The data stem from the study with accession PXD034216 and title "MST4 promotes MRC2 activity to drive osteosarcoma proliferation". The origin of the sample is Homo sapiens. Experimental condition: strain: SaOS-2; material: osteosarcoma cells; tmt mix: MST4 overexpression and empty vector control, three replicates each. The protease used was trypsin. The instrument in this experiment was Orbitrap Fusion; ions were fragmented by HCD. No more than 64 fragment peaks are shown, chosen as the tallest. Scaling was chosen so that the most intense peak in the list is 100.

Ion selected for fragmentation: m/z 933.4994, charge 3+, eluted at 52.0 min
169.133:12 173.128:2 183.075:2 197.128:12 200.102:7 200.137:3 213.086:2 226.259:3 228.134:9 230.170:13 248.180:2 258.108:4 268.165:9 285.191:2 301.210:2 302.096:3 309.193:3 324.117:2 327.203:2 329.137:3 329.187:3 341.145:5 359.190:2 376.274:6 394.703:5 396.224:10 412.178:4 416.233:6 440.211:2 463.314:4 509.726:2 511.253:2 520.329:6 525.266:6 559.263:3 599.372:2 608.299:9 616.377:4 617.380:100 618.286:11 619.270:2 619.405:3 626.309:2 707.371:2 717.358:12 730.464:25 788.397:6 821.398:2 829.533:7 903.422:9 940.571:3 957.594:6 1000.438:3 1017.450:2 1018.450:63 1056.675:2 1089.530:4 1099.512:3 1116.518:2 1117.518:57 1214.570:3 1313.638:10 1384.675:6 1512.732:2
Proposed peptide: (tmt)-ADSDVADDVPVAQETVQVIPGSK(tmt) (99%)
Modified residues: a TMT 6/10/11-plex tag on the N-terminus and a TMT 6/10/11-plex tag on K23
Chemical formula: C115[13C]8H202N28[15N]2O43
Theoretical neutral mass: 2797.4751 Da
Intensity explained: 85%
Bond coverage: 18 of 22
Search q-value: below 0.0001
Source protein: Oxysterol-binding protein-related protein 2 (OSBPL2, Q9H1P3)
Taxon: Homo sapiens
Explained peaks: 617.380 [y4], 1018.450 [b8], 1117.518 [b9], 730.464 [y5], 230.170 [cleaved tag], 197.128 [internal-VP], 717.358 [b5], 169.133 [internal-VP-CO], 618.286 [b4], 1313.638 [b11], 396.224 [internal-PVAQ], 268.165 [internal-PVA], 903.422 [b7], 228.134 [internal-VQ], 200.102 [internal-AQ], 829.533 [y6], 376.274 [y1], 525.266 [internal-PVAQE], 520.329 [y3], 957.594 [y7], 1384.675 [b12], 788.397 [b6], 416.233 [b2], 258.108 [internal-QE], 1089.530 [a9], 302.096 [internal-ADD], 940.571 [y7-NH3], 1214.570 [b10], 309.193 [y4^2], 1099.512 [b9-H2O], 200.137 [internal-VQ-CO], 1000.438 [b8-H2O], 599.372 [y4-H2O], 301.210 [b1], 626.309 [internal-PVAQET], 327.203 [internal-VQV], 1512.732 [b13]